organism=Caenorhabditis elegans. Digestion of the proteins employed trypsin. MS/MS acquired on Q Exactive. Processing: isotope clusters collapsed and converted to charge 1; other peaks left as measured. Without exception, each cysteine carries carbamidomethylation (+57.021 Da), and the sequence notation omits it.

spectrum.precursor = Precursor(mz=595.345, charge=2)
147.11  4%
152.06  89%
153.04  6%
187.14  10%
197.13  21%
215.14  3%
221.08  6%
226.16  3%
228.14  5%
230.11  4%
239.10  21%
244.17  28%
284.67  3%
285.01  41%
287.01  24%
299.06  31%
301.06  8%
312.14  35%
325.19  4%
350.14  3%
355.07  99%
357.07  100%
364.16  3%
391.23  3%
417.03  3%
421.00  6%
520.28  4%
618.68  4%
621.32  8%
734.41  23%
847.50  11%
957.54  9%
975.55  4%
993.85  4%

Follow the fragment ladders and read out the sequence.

The precursor has m/z 595.345 and charge 2+, which gives a neutral mass of 1188.675 Da.

y ladder (C-terminus first), start = water + proton (19.018):
y1 147.11: +128.09 = K
y2 244.17: +97.06 = P
y3 391.23: +147.06 = F
y4 520.28: +129.05 = E
y5 621.32: +101.04 = T
y6 734.41: +113.09 = L/I
y7 847.50: +113.09 = L/I
y8 975.55: +128.05 = Q
Subtracting the last y ion from MH+: 214.13 = a gap, perhaps L/I + T

Partial sequence: (214.13 Da)QLLTEFPK. L is written for L/I.

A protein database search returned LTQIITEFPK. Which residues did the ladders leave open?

LT accounts for the 214.13 gap (calc. 214.132).
Its calculated mass is 1188.675 Da, and the precursor gives 1188.675.

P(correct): 0.99
Labelled peaks: y1 = 147.11; a2 = 187.14; b2-18 = 197.13; b2 = 215.14; y2-18 = 226.16; y2 = 244.17; b3-18 = 325.19; y3 = 391.23; y4 = 520.28; y5 = 621.32; y6 = 734.41; y7 = 847.50; y8-18 = 957.54; y8 = 975.55